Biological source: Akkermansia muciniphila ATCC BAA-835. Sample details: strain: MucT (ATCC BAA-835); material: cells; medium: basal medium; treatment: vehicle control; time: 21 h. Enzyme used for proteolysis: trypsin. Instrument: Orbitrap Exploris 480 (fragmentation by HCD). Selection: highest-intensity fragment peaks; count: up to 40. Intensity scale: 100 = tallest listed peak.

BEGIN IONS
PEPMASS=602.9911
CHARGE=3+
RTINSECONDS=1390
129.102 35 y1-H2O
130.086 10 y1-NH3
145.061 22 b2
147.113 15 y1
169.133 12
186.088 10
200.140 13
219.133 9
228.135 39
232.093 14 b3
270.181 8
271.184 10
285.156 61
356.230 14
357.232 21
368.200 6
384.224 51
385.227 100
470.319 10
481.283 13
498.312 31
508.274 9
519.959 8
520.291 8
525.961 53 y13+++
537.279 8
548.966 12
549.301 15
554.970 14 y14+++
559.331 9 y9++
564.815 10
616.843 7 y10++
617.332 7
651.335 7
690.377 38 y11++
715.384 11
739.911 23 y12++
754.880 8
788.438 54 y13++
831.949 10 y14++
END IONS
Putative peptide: SGSPVFDKLRNEAMKK
Reliability: 90%
Elemental formula: C78H131N23O24S
Precursor error: +3.1 ppm
Intensity explained: 37%
Bonds covered: 7 of 15
Organism: Akkermansia muciniphila
Order taken from the database: S1-G2, K8-K15